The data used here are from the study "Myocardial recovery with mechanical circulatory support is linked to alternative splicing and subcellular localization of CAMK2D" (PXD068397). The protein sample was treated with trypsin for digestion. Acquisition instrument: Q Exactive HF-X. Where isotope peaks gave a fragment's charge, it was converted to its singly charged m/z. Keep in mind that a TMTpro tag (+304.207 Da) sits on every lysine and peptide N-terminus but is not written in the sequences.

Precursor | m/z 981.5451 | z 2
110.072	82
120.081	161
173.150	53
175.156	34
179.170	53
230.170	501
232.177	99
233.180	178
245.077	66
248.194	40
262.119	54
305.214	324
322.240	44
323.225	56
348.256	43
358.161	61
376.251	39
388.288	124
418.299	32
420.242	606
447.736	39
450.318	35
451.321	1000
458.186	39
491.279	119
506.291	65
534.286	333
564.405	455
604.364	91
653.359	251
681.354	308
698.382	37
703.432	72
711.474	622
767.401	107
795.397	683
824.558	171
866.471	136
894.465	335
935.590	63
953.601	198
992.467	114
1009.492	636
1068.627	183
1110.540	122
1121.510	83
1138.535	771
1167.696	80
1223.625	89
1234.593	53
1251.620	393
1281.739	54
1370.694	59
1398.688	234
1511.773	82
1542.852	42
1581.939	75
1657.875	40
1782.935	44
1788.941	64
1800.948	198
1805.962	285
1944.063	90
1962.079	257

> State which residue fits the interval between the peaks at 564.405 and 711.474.
Observed difference: 147.069. Matching residue: phenylalanine (F). Residue mass: 147.068.

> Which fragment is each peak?
451.321 [y1 +K]; 564.405 [y2 +L]; 711.474 [y3 +F]; 824.558 [y4 +I]; 953.601 [y5 +E]; 1068.627 [y6 +D]; 1167.696 [y7 +V]; 1281.739 [y8 +N]; 1542.852 [y10 +NF]; 420.242 [b1 +D]; 534.286 [b2 +N]; 681.354 [b3 +F]; 795.397 [b4 +N]; 894.465 [b5 +V]; 1009.492 [b6 +D]; 1138.535 [b7 +E]; 1251.620 [b8 +I]; 1398.688 [b9 +F]; 1511.773 [b10 +L]; 935.590 [y5-H2O]; 992.467 [b6-NH3]; 1121.510 [b7-NH3]; 1234.593 [b8-NH3]; 506.291 [a2]; 653.359 [a3]; 767.401 [a4]; 866.471 [a5]; 1110.540 [a7]; 1223.625 [a8]; 1370.694 [a9]; 1962.079 [parent]; 245.077 [internal DE]; 262.119 [internal NF]; 358.161 [internal DEI]; 458.186 [internal NVDE]; 120.081 [immonium F]; 305.214 [tag ion]

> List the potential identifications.
DNFNVDEIFLK 99%